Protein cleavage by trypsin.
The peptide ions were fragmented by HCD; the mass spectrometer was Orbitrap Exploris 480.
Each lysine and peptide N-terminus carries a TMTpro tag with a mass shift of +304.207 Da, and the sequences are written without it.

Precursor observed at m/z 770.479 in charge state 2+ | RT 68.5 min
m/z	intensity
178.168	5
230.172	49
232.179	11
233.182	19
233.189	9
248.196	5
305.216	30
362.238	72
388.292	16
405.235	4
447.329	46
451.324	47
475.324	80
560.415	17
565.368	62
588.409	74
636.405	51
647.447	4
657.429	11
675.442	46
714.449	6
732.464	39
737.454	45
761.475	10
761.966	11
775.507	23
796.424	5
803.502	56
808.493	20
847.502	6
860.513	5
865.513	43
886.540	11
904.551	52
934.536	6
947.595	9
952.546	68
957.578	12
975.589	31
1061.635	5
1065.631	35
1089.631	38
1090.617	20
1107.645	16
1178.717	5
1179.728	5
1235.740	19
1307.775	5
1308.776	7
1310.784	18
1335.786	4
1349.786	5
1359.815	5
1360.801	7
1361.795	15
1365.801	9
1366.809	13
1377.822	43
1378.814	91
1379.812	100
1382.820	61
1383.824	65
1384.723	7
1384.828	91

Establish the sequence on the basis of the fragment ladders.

With a charge of 2+, the precursor at m/z 770.479 amounts to 1538.943 Da as a neutral molecule.

Series: y; read from: C-terminus; start: water plus a proton (19.018):
y1 451.324: +432.306 = K(+304.21)
y2 565.368: +114.044 = N
y3 636.405: +71.037 = A
y4 737.454: +101.049 = T
y5 808.493: +71.039 = A
y6 865.513: +57.020 = G
y7 952.546: +87.033 = S
y8 1065.631: +113.085 = L/I
y9 1178.717: +113.086 = L/I
The whole peptide (MH+) lies 361.23 above the last y ion, matching G with the terminal +304.21

b series (read from the N-terminus; start 1.007, a proton):
b1 362.238: +361.231 = G with the terminal +304.21
b2 475.324: +113.086 = L/I
b3 588.409: +113.085 = L/I
b4 675.442: +87.033 = S
b5 732.464: +57.022 = G
b6 803.502: +71.038 = A
b7 904.551: +101.049 = T
b8 975.589: +71.038 = A
b9 1089.631: +114.042 = N
Last b ion to whole peptide (MH+, less water): 432.31 = K(+304.21)

This spectrum was matched to GILSGATANK, which has a computed mass of 1538.928 Da. The steps do not tell L from I, so the letters chosen there are not shown by the ladders.

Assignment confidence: 99%
Fragment assignments:
y(1)	451.32
y(2)	565.37
y(3)	636.41
y(4)	737.45
y(5)	808.49
y(6)	865.51
y(7)	952.55
y(8)	1065.63
y(9)	1178.72
b(1)	362.24
b(2)	475.32
b(3)	588.41
b(4)	675.44
b(5)	732.46
b(6)	803.50
b(7)	904.55
b(8)	975.59
b(9)	1089.63
y(6)-H2O	847.50
y(7)-H2O	934.54
b(4)-H2O	657.43
b(5)-H2O	714.45
b(7)-H2O	886.54
b(8)-H2O	957.58
a(2)	447.33
a(3)	560.42
a(4)	647.45
a(6)	775.51
a(8)	947.60
a(9)	1061.64
p-H2O++	761.48
p-NH3++	761.97
tag ion	305.22
y(9) isotope	1179.73